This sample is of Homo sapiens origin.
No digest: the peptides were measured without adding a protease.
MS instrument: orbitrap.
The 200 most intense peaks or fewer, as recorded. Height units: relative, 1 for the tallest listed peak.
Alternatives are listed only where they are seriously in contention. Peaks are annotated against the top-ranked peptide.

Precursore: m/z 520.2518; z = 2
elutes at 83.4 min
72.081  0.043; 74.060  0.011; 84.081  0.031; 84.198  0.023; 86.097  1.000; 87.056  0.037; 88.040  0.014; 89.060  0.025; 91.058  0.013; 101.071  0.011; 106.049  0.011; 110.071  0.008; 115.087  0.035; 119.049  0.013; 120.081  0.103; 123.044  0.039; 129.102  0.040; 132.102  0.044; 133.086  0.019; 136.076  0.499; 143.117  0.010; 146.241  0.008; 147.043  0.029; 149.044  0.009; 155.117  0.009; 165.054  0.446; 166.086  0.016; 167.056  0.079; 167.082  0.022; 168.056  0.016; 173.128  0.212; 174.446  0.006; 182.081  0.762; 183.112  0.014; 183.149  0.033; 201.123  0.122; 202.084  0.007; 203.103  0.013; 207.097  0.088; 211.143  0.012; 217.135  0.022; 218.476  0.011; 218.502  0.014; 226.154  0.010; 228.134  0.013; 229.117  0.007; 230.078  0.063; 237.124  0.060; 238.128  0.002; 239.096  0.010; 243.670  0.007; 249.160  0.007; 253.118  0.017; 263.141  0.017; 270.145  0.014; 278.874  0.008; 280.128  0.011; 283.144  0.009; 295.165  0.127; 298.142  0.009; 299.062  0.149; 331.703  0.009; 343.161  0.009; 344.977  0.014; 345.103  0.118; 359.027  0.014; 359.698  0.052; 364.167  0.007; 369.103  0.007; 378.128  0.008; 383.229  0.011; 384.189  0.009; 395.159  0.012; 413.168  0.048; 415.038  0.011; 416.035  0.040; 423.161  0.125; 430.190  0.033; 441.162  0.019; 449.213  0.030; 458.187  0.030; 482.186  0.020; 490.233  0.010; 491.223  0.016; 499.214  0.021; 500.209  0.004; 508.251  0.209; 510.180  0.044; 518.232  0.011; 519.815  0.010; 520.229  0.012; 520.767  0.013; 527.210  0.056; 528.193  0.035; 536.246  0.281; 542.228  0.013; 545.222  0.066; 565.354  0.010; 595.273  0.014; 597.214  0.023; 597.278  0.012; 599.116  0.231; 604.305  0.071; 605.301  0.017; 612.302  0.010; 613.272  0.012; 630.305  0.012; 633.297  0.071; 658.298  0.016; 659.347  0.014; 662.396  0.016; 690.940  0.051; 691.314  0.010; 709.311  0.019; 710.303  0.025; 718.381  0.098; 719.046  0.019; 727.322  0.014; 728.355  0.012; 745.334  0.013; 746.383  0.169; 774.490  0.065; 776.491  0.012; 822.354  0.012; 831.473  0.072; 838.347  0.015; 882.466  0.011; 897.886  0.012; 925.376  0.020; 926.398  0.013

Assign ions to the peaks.
86.097 -> L/I immonium, 87.056 -> N immonium, 88.040 -> D immonium, 136.076 -> Y immonium, 173.128 -> a2, 182.081 -> y1, 183.112 -> b2-H2O, 201.123 -> b2, 202.084 -> int. ND-CO, 228.134 -> int. LN, 229.117 -> int. DI, 230.078 -> int. ND, 295.165 -> y2, 298.142 -> b3-NH3, 343.161 -> int. LND, 345.103 -> int. NDD, 413.168 -> b4-NH3, 430.190 -> b4, 458.187 -> int. LNDD, 527.210 -> b5-H2O, 528.193 -> b5-NH3, 545.222 -> b5, 630.305 -> a6, 658.298 -> b6, 727.322 -> b7-H2O, 745.334 -> b7, 822.354 -> y7-NH3

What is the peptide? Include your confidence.
SLNDDISLY
Conf.: 99%

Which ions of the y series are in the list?
y1 and y2.